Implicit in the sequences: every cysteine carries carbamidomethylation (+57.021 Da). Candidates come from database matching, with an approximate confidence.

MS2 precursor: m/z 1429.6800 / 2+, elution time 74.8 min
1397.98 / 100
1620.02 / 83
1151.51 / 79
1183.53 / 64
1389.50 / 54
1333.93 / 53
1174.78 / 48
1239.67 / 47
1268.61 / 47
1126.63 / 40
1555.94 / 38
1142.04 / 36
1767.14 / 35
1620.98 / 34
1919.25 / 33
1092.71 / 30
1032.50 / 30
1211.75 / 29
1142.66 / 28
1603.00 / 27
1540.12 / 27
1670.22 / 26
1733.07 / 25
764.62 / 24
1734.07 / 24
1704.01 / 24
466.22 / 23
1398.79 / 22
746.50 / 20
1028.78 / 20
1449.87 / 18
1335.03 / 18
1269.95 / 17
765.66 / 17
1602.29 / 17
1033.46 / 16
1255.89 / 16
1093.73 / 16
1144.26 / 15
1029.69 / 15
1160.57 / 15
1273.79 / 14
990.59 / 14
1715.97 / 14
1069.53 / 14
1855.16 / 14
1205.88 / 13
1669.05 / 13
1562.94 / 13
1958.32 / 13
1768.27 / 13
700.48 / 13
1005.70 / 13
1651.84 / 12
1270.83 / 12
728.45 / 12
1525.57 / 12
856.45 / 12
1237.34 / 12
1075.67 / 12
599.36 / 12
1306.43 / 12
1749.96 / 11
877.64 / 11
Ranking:
  YCGIPGEYWLGNDKISQLTNM[Oxidation]GPTK (firm)
Precursor mass error: +1.4 ppm; Neutral mass: 2857.345 Da; Order not fixed by the main ion series: Y1-C2, G3-I4, P5-Y8, N12-D13, T19-P23, T24-K25
Peak assignments: 764.62 (y7), 877.64 (y8), 1005.70 (y9), 1092.71 (y10), 1205.88 (y11), 1333.93 (y12), 1562.94 (y14), 1620.02 (y15), 1733.07 (y16), 1919.25 (y17), 1183.53 (y21 2+), 1268.61 (y23 2+), 1126.63 (b9), 1239.67 (b10), 1767.14 (b15), 1306.43 (b23 2+), 746.50 (y7-H2O), 1075.67 (y10-NH3), 1603.00 (y15-NH3), 1715.97 (y16-NH3), 1749.96 (b15-NH3), 1211.75 (a10), 1093.73 (y10 isotope), 1335.03 (y12 isotope), 1620.98 (y15 isotope), 1734.07 (y16 isotope), 1768.27 (b15 isotope)

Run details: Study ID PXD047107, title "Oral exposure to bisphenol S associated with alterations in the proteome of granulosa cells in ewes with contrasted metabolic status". Organism of origin: Ovis aries. The sample: strain: Ile-de-France; material: granulosa cells from preovulatory follicles; fraction: gel band 2. Protease for the digest: trypsin. The peptides were measured on LTQ Orbitrap Velos. Fragment masses are of low resolution, good to about 0.5 m/z.